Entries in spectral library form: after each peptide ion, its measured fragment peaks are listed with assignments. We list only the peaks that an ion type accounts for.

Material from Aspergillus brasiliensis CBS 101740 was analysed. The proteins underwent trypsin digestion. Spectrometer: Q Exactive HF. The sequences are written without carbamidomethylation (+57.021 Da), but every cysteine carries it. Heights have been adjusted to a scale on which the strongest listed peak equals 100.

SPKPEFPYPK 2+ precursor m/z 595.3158
84.081 [33] = imm K-NH3
120.081 [35] = imm F
129.102 [100] = y(1)-H2O+
136.075 [49] = imm Y
147.113 [20] = y(1)+
157.096 [37] = a(2)+
185.093 [23] = b(2)+
226.155 [69] = y(2)-H2O+
244.165 [85] = y(2)+
504.279 [24] = y(4)+
651.349 [25] = y(5)+
686.352 [21] = b(6)+
877.452 [72] = y(7)+
Confidence in the match: high, 99%

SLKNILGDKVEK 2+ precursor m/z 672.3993
129.102 [100] = y(1)-H2O+
130.086 [8] = y(1)-NH3+
147.112 [16] = y(1)+
173.128 [25] = a(2)+
201.123 [6] = b(2)+
242.186 [6] = internal-LK
258.145 [6] = y(2)-H2O+
276.154 [9] = y(2)+
329.216 [6] = b(3)+
356.230 [5] = internal-LKN
375.223 [5] = y(3)+
426.238 [5] = b(4)-NH3+
443.259 [13] = b(4)+
503.320 [6] = y(4)+
556.343 [10] = b(5)+
563.831 [4] = y(10)-NH3++
572.340 [22] = y(10)++
663.889 [5] = precursor-NH3++
675.364 [14] = y(6)+
788.452 [28] = y(7)+
901.530 [16] = y(8)+
998.538 [4] = y(9)-NH3+
1015.571 [27] = y(9)+
1143.673 [7] = y(10)+
Confidence in the match: high, 99%

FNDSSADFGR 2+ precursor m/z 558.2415
120.081 [100] = imm F
175.119 [24] = y(1)+
245.091 [7] = b(2)-NH3+
379.207 [23] = y(3)+
565.271 [14] = y(5)+
652.302 [26] = y(6)+
739.338 [23] = y(7)+
951.380 [10] = y(9)-NH3+
Confidence in the match: high, 99%